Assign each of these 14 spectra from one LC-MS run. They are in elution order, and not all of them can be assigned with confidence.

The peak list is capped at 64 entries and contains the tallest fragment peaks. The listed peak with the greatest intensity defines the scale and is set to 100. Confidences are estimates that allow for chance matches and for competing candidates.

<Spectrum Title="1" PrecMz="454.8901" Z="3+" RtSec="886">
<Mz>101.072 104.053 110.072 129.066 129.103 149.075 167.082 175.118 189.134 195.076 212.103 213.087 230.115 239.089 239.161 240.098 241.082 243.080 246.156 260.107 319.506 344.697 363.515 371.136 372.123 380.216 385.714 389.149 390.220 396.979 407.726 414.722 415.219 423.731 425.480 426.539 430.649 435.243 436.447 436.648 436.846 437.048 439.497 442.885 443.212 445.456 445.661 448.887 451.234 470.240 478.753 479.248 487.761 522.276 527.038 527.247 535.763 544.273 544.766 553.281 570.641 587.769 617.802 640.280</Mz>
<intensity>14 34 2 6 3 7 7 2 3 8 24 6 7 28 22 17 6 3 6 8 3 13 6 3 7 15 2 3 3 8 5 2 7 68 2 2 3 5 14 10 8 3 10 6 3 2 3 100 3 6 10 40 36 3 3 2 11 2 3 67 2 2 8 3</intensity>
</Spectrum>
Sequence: QEMQSAGSQR(+28.03)GR - 0.80; or something unlisted - 0.20
Peak labels:
175.118 → y1
344.697 → y6^2
380.216 → y7^2
423.731 → y8^2
487.761 → y9^2
553.281 → y10^2
617.802 → y11^2
389.149 → b3
414.722 → y8-18^2
415.219 → y8-17^2
478.753 → y9-18^2
479.248 → y9-17^2
544.273 → y10-18^2
544.766 → y10-17^2
240.098 → b2-18
241.082 → b2-17
371.136 → b3-18
372.123 → b3-17
101.072 → a1
230.115 → a2
448.887 → prec-18^3
129.066 → internal AG
260.107 → internal MQ
104.053 → Imm-M

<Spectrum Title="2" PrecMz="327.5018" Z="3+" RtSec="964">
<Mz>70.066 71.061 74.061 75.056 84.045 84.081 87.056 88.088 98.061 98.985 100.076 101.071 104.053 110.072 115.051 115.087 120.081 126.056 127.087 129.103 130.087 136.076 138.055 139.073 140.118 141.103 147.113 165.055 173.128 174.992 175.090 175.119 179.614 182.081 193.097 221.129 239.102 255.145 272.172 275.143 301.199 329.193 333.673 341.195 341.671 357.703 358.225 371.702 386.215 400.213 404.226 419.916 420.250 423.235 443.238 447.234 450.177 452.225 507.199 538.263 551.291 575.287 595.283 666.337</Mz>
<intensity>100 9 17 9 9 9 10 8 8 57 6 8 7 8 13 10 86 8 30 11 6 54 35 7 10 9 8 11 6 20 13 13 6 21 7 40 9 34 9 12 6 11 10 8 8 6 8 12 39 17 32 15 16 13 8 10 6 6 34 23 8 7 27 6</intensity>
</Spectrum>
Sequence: SR(+28.03)GGYGGDR(+28.03) - 0.90
Chemical formula: C40H65N15O14 | Source protein: TATA-binding protein-associated factor 2N (TAF15, Q92804) | Location: 527-535 | Taxon: Homo sapiens
Peak labels:
595.283 → y5
447.234 → y8^2
272.172 → b2
329.193 → b3
386.215 → b4
275.143 → b5^2
255.145 → b2-17
301.199 → a3
136.076 → Imm-Y

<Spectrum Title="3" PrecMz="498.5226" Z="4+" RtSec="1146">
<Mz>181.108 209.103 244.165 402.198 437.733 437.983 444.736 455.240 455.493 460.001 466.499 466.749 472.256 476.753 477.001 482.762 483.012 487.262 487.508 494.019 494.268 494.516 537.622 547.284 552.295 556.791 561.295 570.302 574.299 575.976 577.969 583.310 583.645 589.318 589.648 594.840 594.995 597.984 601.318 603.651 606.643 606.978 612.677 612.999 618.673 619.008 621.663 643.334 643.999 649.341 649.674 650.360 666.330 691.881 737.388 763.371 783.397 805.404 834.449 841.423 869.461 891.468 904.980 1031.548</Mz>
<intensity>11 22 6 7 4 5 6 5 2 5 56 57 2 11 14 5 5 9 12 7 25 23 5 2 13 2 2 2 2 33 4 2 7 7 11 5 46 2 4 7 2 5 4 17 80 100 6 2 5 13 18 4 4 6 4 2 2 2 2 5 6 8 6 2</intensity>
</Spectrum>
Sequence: HASER(+28.03)GHLR(+28.03)GPSSYRPK - 0.85; or something unlisted - 0.15
Chemical formula: C86H139N31O24 | Source protein: Zinc finger C3H1 domain-containing protein (ZFC3H1, O60293) | Location: 91-107 | Taxon: Homo sapiens
Peak labels:
244.165 → y2
650.360 → y5
737.388 → y6
834.449 → y7
891.468 → y8
594.840 → y10^2
691.881 → y12^2
594.995 → y15^3
618.673 → y16^3
209.103 → b2
666.330 → b6
402.198 → b7^2
583.310 → b15^3
181.108 → a2
494.019 → prec-18^4
494.268 → prec-17^4
494.516 → prec-17^4+i
619.008 → y16^3+i

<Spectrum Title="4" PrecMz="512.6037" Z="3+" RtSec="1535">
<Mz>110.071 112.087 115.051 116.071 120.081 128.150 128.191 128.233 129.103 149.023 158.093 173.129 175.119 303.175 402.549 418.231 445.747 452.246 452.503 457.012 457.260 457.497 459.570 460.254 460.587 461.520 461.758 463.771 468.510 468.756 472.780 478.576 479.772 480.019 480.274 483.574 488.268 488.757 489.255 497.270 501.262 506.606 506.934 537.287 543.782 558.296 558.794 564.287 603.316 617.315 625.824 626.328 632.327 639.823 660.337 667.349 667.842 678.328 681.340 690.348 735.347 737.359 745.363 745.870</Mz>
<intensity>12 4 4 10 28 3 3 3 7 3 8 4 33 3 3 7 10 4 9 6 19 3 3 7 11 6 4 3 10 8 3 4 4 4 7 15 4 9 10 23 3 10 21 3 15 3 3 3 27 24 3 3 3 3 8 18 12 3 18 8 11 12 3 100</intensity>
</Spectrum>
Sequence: GGGGFR(+28.03)GR(+28.03)GGGGGFQR - 0.85; or something unlisted - 0.15
Chemical formula: C65H102N26O18 | Source protein: Heterogeneous nuclear ribonucleoprotein U-like protein 1 (HNRNPUL1, Q9BUJ2) | Location: 613-628 | Taxon: Homo sapiens
Peak labels:
175.119 → y1
303.175 → y2
564.287 → y5
678.328 → y7
735.347 → y8
460.254 → y9^2
488.757 → y10^2
115.051 → b2
617.315 → b7
543.782 → b13^2
681.340 → b15^2
158.093 → y1-17
489.255 → y4-18
506.606 → prec-18^3
506.934 → prec-17^3
112.087 → Imm-R-17
120.081 → Imm-F

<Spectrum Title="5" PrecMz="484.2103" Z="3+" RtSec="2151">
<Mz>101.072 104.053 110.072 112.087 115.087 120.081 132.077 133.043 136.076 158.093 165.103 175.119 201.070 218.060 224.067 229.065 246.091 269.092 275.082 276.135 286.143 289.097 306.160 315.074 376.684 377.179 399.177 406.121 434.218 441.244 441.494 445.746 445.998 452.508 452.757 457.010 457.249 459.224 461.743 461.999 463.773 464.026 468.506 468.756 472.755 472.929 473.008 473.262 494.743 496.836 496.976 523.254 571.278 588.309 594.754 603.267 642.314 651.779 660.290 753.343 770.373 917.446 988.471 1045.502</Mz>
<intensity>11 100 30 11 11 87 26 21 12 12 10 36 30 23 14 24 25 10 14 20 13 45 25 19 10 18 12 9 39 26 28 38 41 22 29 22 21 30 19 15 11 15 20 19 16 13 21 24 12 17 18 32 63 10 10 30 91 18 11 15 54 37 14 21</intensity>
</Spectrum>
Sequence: MNC(+57.02)GAFQAHQMR - 0.99
Chemical formula: C58H91N21O17S3 | Source protein: E3 ubiquitin-protein ligase TRIM33 (TRIM33, Q9UPN9) | Location: 580-591 | Taxon: Homo sapiens
Peak labels:
175.119 → y1
306.160 → y2
434.218 → y3
571.278 → y4
286.143 → y4^2
642.314 → y5
770.373 → y6
917.446 → y7
459.224 → y7^2
988.471 → y8
494.743 → y8^2
1045.502 → y9
523.254 → y9^2
603.267 → y10^2
660.290 → y11^2
246.091 → b2
406.121 → b3
158.093 → y1-17
753.343 → y6-17
377.179 → y6-17^2
594.754 → y10-17^2
651.779 → y11-17^2
229.065 → b2-17
218.060 → internal C(+57.02)G
275.082 → internal NC(+57.02)
276.135 → internal FQ
289.097 → internal C(+57.02)GA
101.072 → Imm-Q
104.053 → Imm-M
110.072 → Imm-H
112.087 → Imm-R-17
120.081 → Imm-F
133.043 → Imm-C(cam)

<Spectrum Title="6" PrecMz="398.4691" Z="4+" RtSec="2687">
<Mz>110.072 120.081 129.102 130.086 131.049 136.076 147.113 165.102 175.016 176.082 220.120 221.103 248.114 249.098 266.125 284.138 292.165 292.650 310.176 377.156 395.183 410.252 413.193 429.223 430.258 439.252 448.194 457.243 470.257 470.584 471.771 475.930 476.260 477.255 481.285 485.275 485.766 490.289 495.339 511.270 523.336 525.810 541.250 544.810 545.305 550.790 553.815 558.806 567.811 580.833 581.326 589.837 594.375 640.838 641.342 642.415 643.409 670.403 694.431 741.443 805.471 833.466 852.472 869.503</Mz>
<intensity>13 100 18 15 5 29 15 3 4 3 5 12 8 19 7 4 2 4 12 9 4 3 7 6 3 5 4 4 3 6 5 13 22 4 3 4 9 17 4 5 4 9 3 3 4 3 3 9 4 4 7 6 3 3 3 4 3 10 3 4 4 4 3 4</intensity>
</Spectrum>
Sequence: FQHQAPR(+28.03)QLFYK - 0.85; or something unlisted - 0.15
Chemical formula: C76H111N21O17 | Source protein: pre-mRNA 3' end processing protein WDR33 (WDR33, Q9C0J8) | Location: 17-28 | Taxon: Homo sapiens
Peak labels:
147.113 → y1
310.176 → y2
457.243 → y3
490.289 → y7^2
525.810 → y8^2
589.837 → y9^2
439.252 → y10^3
413.193 → b3
541.250 → b4
511.270 → b8^2
567.811 → b9^2
641.342 → b10^2
129.102 → y1-18
130.086 → y1-17
292.165 → y2-18
581.326 → y9-17^2
395.183 → b3-18
558.806 → b9-18^2
266.125 → internal QH
410.252 → internal PR(+28.03)Q
481.285 → internal QAPR(+28.03)
523.336 → internal PR(+28.03)QL
670.403 → internal PR(+28.03)QLF
833.466 → internal PR(+28.03)QLFY
110.072 → Imm-H
120.081 → Imm-F
136.076 → Imm-Y

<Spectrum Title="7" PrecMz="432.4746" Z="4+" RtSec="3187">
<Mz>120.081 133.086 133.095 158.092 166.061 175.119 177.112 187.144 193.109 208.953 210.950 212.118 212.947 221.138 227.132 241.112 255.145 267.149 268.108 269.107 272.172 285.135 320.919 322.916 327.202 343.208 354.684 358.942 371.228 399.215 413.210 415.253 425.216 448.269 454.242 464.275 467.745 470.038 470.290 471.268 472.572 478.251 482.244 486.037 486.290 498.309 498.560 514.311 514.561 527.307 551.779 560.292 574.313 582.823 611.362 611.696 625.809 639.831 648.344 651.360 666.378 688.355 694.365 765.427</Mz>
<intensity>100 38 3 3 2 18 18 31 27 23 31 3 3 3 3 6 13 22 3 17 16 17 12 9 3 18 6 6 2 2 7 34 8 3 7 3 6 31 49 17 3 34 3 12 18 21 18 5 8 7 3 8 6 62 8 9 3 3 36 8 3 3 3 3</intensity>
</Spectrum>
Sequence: FFHMPR(+28.03)FQHQAPR - 0.80; or something unlisted - 0.20
Peak labels:
175.119 → y1
272.172 → y2
343.208 → y3
471.268 → y4
582.823 → y9^2
648.344 → y10^2
478.251 → y11^3
358.942 → y11^4
158.092 → y1-17
255.145 → y2-17
454.242 → y4-17
574.313 → y9-17^2
639.831 → y10-17^2
267.149 → a2
241.112 → internal HM-28
269.107 → internal HM
285.135 → internal FH
120.081 → Imm-F

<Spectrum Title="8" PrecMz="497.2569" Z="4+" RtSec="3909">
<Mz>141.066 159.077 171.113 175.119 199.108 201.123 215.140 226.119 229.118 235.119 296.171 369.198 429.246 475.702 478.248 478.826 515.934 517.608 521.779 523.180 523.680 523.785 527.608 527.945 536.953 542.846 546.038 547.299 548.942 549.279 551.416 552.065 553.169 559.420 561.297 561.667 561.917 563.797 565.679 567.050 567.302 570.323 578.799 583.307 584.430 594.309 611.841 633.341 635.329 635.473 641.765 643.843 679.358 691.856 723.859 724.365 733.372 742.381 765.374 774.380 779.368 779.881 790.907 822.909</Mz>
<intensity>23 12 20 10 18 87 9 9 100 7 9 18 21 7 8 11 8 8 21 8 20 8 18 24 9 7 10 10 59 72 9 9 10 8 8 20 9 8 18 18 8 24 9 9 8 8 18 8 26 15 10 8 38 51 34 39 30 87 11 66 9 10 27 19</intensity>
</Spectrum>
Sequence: VELPTC(+57.02)M(+15.99)YR(+28.03)LPNVHGR - 0.85; or something unlisted - 0.15
Chemical formula: C86H140N26O24S2 | Source protein: Aminoacyl tRNA synthase complex-interacting multifunctional protein 2 (AIMP2, Q13155) | Location: 18-33 | Taxon: Homo sapiens
Peak labels:
175.119 → y1
369.198 → y3
679.358 → y6
570.323 → y9^2
643.843 → y10^2
723.859 → y11^2
774.380 → y12^2
822.909 → y13^2
548.942 → y13^3
229.118 → b2
611.841 → y10-64^2
635.329 → y10-17^2
691.856 → y11-64^2
742.381 → y12-64^2
765.374 → y12-18^2
790.907 → y13-64^2
201.123 → a2
549.279 → y13^3+i
724.365 → y11^2+i

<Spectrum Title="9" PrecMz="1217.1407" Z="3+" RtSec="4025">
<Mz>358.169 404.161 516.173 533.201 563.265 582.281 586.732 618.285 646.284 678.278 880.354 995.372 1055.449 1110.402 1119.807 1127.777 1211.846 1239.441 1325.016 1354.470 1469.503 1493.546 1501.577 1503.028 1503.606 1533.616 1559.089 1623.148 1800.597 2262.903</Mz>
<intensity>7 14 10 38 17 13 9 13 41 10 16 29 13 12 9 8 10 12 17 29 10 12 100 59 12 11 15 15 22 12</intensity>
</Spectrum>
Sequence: M(+15.99)AGQEIPEEGREVEEFSEDDDEDDSDDSEAEK via the M+2 peak - 0.90
Chemical formula: C144H215N37O72S | Source protein: WW domain-binding protein 11 (WBP11, Q9Y2W2) | Location: 337-368 | Taxon: Homo sapiens
Peak labels:
563.265 → y5
880.354 → y8
995.372 → y9
1110.402 → y10
1239.441 → y11
1354.470 → y12
1469.503 → y13
1800.597 → y16
1501.577 → y26^2
404.161 → b4
533.201 → b5
646.284 → b6
516.173 → b5-17
618.285 → a6

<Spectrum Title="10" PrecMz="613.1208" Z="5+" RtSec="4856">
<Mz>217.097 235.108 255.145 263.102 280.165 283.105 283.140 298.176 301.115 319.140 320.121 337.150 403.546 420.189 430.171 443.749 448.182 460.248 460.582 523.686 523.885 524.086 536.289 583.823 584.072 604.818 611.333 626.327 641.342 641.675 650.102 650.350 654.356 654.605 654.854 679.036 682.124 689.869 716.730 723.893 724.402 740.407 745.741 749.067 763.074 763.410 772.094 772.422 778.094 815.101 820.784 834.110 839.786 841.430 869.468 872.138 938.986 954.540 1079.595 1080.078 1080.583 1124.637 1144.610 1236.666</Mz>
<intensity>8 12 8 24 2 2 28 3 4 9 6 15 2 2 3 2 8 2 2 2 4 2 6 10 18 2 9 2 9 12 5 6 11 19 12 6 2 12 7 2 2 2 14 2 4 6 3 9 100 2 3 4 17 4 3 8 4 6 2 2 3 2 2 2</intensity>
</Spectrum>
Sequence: FDGQPGQPSLLPR(+28.03)FDGLHGQPGPR(+28.03)FER - 0.70; or FDGQPGQPSLLPR(+28.03)FDGLHGQPGPRFER(+28.03) - 0.05; or something unlisted - 0.25
These differ only in where the modification sits.
Peak labels, assuming the first:
443.749 → y7^2
536.289 → y9^2
604.818 → y10^2
403.546 → y10^3
689.869 → y12^2
460.248 → y12^3
641.342 → y16^3
679.036 → y17^3
716.730 → y18^3
745.741 → y19^3
778.094 → y20^3
820.784 → y21^3
839.786 → y22^3
872.138 → y23^3
263.102 → b2
320.121 → b3
448.182 → b4
869.468 → y7-17
430.171 → b4-18
235.108 → a2
420.189 → a4
280.165 → internal PSL-18
283.140 → internal GQP
298.176 → internal PSL
301.115 → internal DGQ
460.582 → y12^3+i
641.675 → y16^3+i

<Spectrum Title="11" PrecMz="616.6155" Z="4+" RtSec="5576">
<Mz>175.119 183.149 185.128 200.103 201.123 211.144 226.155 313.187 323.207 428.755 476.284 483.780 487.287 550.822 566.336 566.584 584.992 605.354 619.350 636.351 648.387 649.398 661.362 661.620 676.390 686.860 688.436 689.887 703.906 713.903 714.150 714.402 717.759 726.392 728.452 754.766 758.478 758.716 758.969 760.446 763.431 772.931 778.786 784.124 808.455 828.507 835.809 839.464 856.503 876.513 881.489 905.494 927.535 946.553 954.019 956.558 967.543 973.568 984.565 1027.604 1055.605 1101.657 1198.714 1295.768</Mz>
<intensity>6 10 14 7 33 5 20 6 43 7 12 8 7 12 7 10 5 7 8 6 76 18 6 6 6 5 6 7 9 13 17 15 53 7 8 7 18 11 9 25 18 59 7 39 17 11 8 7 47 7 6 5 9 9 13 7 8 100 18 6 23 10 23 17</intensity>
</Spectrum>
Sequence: IAQPVR(+28.03)SFLQPPKPLSSLSTLR - 0.80; or something unlisted - 0.20
Peak labels:
175.119 → y1
476.284 → y4
763.431 → y7
876.513 → y8
973.568 → y9
487.287 → y9^2
1101.657 → y10
1198.714 → y11
1295.768 → y12
648.387 → y12^2
1027.604 → y18^2
717.759 → y19^3
760.446 → y20^3
784.124 → y21^3
185.128 → b2
313.187 → b3
927.535 → b8
703.906 → y13-17^2
183.149 → internal PL-28
200.103 → internal AQ
201.123 → internal LS
211.144 → internal PL
226.155 → internal PK
323.207 → internal PPK

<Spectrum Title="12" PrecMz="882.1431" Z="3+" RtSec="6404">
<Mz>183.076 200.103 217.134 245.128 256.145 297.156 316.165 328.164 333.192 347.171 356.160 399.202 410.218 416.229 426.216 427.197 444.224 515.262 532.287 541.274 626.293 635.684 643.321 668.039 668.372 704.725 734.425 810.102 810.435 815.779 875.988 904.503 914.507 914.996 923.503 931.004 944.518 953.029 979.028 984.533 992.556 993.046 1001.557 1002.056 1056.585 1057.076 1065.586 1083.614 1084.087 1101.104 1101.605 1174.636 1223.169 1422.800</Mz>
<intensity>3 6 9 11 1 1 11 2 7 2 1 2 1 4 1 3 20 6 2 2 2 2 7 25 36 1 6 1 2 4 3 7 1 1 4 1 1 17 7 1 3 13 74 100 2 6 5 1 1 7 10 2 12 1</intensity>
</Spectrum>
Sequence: AQPFAQPPGPWPLSSPGPR(+28.03)LVFNR - 0.30; or something unlisted - 0.70
Peak labels:
734.425 → y13^2
875.988 → y15^2
904.503 → y16^2
953.029 → y17^2
1001.557 → y18^2
1065.586 → y19^2
1101.104 → y20^2
1174.636 → y21^2
1223.169 → y22^2
815.779 → y22^3
200.103 → b2
297.156 → b3
444.224 → b4
515.262 → b5
643.321 → b6
944.518 → y17-17^2
992.556 → y18-18^2
993.046 → y18-17^2
1056.585 → y19-18^2
1057.076 → y19-17^2
183.076 → b2-17
426.216 → b4-18
427.197 → b4-17
626.293 → b6-17
416.229 → a4
217.134 → internal PF-28
245.128 → internal PF
316.165 → internal PFA
347.171 → internal FAQ
541.274 → internal PFAQP
1002.056 → y18^2+i
1101.605 → y20^2+i

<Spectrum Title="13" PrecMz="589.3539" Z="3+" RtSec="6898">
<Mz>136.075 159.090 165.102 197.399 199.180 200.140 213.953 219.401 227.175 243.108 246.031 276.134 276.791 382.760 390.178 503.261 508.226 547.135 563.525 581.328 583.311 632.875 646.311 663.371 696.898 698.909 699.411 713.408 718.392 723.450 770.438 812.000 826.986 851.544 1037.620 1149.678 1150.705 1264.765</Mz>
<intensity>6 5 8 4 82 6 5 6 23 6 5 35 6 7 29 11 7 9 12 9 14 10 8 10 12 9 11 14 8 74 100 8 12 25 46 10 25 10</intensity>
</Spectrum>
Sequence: LLFQNLWKPR(+28.03)LNVP - 0.80; or something unlisted - 0.20
Peak labels:
723.450 → y6
851.544 → y7
1037.620 → y8
1150.705 → y9
1264.765 → y10
632.875 → y10^2
696.898 → y11^2
770.438 → y12^2
826.986 → y13^2
227.175 → b2
199.180 → a2
243.108 → internal QN
276.134 → internal FQ
390.178 → internal FQN
503.261 → internal LFQN
159.090 → Imm-W

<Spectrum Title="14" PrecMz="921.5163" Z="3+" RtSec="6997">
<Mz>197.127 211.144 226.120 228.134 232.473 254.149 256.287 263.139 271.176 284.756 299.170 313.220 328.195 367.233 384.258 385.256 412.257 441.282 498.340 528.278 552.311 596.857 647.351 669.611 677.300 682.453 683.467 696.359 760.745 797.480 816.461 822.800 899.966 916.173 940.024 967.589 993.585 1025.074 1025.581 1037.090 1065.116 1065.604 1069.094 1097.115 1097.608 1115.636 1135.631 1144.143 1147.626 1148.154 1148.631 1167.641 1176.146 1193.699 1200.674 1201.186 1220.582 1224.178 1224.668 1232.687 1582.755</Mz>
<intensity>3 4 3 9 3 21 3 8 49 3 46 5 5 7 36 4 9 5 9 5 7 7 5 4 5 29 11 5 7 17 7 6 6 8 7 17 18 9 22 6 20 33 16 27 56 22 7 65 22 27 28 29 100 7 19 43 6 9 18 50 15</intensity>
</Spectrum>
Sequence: AGGLLGTGSGLNLR(+28.03)M(+15.99)AGPQGLDLAPILR - 0.35; or something unlisted - 0.65
Peak labels:
498.340 → y4
682.453 → y6
797.480 → y7
967.589 → y9
596.857 → y11^2
940.024 → y17^2
1025.074 → y19^2
1097.115 → y21^2
1147.626 → y22^2
1176.146 → y23^2
1232.687 → y24^2
299.170 → b4
412.257 → b5
1097.608 → b23^2
271.176 → y2-17
384.258 → y3-17
1065.116 → y21-64^2
1115.636 → y22-64^2
1144.143 → y23-64^2
1167.641 → y23-17^2
1224.178 → y24-17^2
552.311 → b7-18
696.359 → b9-18
211.144 → internal PI
226.120 → internal PQ
228.134 → internal LN

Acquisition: This one is from Homo sapiens. The study asks how inhibiting Type I protein arginine methyltransferases with GSK3368712 changes arginine methylation in cancer cell lines. Cells were treated with DMSO, GSK3368712, the PRMT5 inhibitor GSK3203591 or both for 4 days. Methylated peptides were enriched with antibodies against monomethyl, asymmetric dimethyl and symmetric dimethyl arginine. Proteins were subjected to digestion with trypsin. The technique used to fragment the peptides was HCD.